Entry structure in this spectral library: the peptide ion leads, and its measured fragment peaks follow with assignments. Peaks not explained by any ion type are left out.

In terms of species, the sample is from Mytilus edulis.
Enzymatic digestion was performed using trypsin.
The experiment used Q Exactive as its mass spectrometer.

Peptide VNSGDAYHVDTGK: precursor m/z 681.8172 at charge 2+
110.071 59 immonium H
129.102 71 y1-H2O
130.086 28 y1-NH3
136.075 30 immonium Y
147.112 53 y1
174.087 21 NS-CO internal
186.123 33 a2
197.091 41 b2-NH3
202.081 26 NS internal
204.134 36 y2
214.118 91 b2
260.087 18 SGD internal
305.181 83 y3
352.162 21 HVD internal
420.207 68 y4
515.221 12 YHVD internal
519.276 49 y5
575.258 28 y11 2+
623.769 23 y12-NH3 2+
632.278 28 y12 2+
656.335 94 y6
819.396 59 y7
827.331 20 b8-NH3
844.355 11 b8
890.435 40 y8
1005.458 26 y9
1062.482 55 y10
1149.514 100 y11
1263.553 26 y12
Assignment confidence: very strong, 99%

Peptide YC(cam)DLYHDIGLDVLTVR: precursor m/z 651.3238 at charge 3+
136.075 100 immonium Y
175.118 33 y1
201.123 20 TV internal
253.092 19 HD internal
276.064 9 C(cam)D internal
375.232 22 y3
416.154 10 YHD internal
439.128 11 b3
484.182 9 b7 2+
488.318 42 y4
587.391 45 y5
619.344 19 y11 2+
702.411 45 y6
872.517 69 y8
985.595 32 y9
1100.629 57 y10
1237.674 17 y11
Assignment confidence: very strong, 99%

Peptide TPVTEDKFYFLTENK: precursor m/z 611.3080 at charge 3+
129.102 72 y1-H2O
130.086 16 y1-NH3
136.075 100 immonium Y
147.112 27 y1
169.133 43 PV-CO internal
171.112 38 a2
173.128 53 VT-CO internal
197.127 28 PV internal
199.107 28 b2
201.123 49 VT internal
203.102 16 TE-CO internal
215.138 16 LT internal
231.096 16 TE internal
244.128 35 y2-NH3
261.155 66 y2
283.143 28 FY-CO internal
298.174 21 b3
311.138 21 FY internal
346.123 16 TED internal
474.220 16 y4-NH3
491.245 52 y4
604.329 43 y5
751.398 54 y6
767.869 21 y12 2+
914.465 44 y7
1061.522 28 y8
Assignment confidence: very strong, 99%

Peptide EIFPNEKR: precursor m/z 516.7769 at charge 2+
84.045 8 immonium E-H2O
84.081 25 immonium K-NH3
86.096 19 immonium L/I
102.055 7 a1
120.080 65 immonium F
175.118 35 y1
215.138 69 a2
225.122 7 b2-H2O
243.133 26 b2
303.212 14 y2
322.179 43 y5 2+
341.145 6 PNE internal
395.713 16 y6 2+
432.253 6 y3
507.768 8 p-H2O 2+
546.296 14 y4
626.326 7 y5-NH3
643.350 100 y5
790.416 38 y6
Assignment confidence: very strong, 99%

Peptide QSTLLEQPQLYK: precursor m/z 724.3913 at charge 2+
101.071 27 a1
129.102 100 y1-H2O
130.086 44 y1-NH3
136.075 75 immonium Y
147.113 70 y1
198.087 15 b2-H2O
199.071 13 b2-NH3
216.097 31 b2
226.118 43 QP internal
227.175 23 LL internal
243.133 13 LE internal
299.135 31 b3-H2O
310.176 13 y2
339.202 33 PQL internal
412.220 15 b4-H2O
413.202 13 b4-NH3
648.371 86 y5
715.881 12 p-NH3 2+
759.402 14 y6-NH3
782.399 15 b7-H2O
905.467 49 y7
1018.542 39 y8
Assignment confidence: very strong, 99%

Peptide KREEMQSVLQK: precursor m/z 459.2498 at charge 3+
101.071 53 immonium Q
102.055 17 immonium E
104.053 48 immonium M
129.102 100 y1-H2O
130.086 59 y1-NH3
147.112 52 y1
159.112 20 SV-CO internal
187.108 24 SV internal
242.149 27 LQ internal
257.160 32 y2-H2O
258.143 62 y2-NH3
263.634 17 b4-NH3 2+
272.147 14 b4 2+
275.171 26 y2
337.668 19 b5 2+
388.254 50 y3
445.211 16 b7 2+
486.233 14 b8-NH3 2+
487.320 16 y4
526.260 48 b4-NH3
543.287 35 b4
574.355 58 y5
657.299 15 b5-NH3
674.326 20 b5
685.388 30 y6-NH3
702.411 14 y6
802.379 15 b6
871.396 16 b7-H2O
872.397 19 b7-NH3
988.481 15 b8
Assignment confidence: very strong, 99%